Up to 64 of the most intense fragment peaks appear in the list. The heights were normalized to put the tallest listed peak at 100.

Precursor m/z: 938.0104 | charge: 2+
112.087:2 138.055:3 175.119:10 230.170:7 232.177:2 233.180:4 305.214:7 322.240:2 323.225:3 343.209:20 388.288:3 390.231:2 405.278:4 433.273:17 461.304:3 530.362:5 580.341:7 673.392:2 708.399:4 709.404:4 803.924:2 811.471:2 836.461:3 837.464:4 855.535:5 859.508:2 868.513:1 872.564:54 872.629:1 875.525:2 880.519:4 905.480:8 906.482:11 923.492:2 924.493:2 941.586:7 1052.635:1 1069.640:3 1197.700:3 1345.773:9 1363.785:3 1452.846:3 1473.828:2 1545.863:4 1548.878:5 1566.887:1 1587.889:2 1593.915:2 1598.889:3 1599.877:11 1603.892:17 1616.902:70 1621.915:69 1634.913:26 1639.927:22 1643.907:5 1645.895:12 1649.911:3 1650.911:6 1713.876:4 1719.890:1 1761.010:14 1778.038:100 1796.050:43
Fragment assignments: 175.119 (y(1)); 343.209 (y(3)); 872.564 (y(5)); 433.273 (b(1)); 580.341 (b(2)); 708.399 (b(3)); 836.461 (b(4)); 855.535 (y(5)-17); 941.586 (y(6)-98); 1069.640 (y(7)-98); 1197.700 (y(8)-98); 905.480 (b(5)-98); 405.278 (a(1)); 112.087 (immonium R-17); 305.214 (intact tag)
Candidates, best first: {"(+304.21)-QFQQS(+79.97)PK(+304.21)PAR": "99%"}
Modifications: a TMTpro tag on the N-terminus, phosphorylation on S5 and a TMTpro tag on K7; Formula: C68[13C]14H134N19[15N]4O24P; Precursor mass error: +0.1 ppm; Bonds covered: 7 of 9; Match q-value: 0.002; From protein: Cysteine and glycine-rich protein 3 (CSRP3, P50461); Taxon: Homo sapiens; Measured neutral mass: 1874.006 Da; Termini: one end was not made by the enzyme; Stretches of unproven order: P6-K7, P8-A9

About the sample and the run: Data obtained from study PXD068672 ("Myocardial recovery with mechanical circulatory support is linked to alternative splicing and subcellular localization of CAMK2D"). Source organism: Homo sapiens. Sample conditions: material: left ventricular myocardium. Digestion: trypsin. Instrument = Q Exactive HF-X. Charge deconvolution was applied to those fragments whose charge was readable.